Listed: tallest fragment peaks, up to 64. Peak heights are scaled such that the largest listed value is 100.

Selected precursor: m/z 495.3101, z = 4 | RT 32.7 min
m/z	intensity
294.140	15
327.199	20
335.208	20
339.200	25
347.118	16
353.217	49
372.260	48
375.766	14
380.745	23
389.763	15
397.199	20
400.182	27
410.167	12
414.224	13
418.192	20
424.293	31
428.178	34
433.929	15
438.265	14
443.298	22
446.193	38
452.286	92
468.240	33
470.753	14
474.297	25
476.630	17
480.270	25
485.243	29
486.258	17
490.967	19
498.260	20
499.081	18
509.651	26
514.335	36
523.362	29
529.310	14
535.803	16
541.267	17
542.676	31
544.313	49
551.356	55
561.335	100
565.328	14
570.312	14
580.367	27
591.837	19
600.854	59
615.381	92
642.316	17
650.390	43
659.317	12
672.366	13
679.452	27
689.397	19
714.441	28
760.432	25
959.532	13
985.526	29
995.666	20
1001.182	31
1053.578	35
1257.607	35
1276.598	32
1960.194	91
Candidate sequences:
  (pyro)-QKIVVKVLKAQAQSQKAK 99%
Modified residues: cyclisation to pyroglutamate on the N-terminus
Chemical formula: C89H160N26O24
Calculated mass: 1977.2099 Da
Share of listed intensity explained: 45%
Bond coverage: 12 of 17
Order taken from the database: Q1-K2, A10-Q11, Q15-K18
Peaks accounted for: 335.21 [b(3)-H2O]; 353.22 [b(3)]; 389.76 [b(7)(2+)]; 424.29 [a(4)]; 433.93 [y(12)(3+)]; 452.29 [b(4)]; 474.30 [y(4)]; 476.63 [y(13)(3+)]; 480.27 [y(9)(2+)]; 509.65 [y(14)(3+)]; 523.36 [a(5)]; 535.80 [y(10)-NH3(2+)]; 542.68 [y(15)(3+)]; 544.31 [y(10)(2+)]; 551.36 [b(5)]; 561.34 [y(5)]; 580.37 [y(16)(3+)]; 600.85 [y(11)(2+)]; 650.39 [y(12)(2+)]; 672.37 [y(6)-NH3]; 679.45 [b(6)]; 689.40 [y(6)]; 714.44 [y(13)(2+)]; 760.43 [y(7)]; 959.53 [y(9)]

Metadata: Source organism: Camelus dromedarius. Seasonal peptidomics of the dromedary camel supraoptic nucleus, part of a study linking hypothalamo-neurohypophyseal system adaptation to summer dehydration. Tissue extracts from summer (n=3) and winter (n=4) animals were pooled by season, fractionated by HPLC, and peptide-containing fractions were characterized by LC-MS/MS for qualitative comparison. Recorded for this sample: run type: fraction series; material: supraoptic nucleus; setting: winter; extract: aqueous 2,5-dihydroxybenzoic acid extract, C18 HPLC fraction. These are peptides measured without any protease digest. Which instrument? impact HD.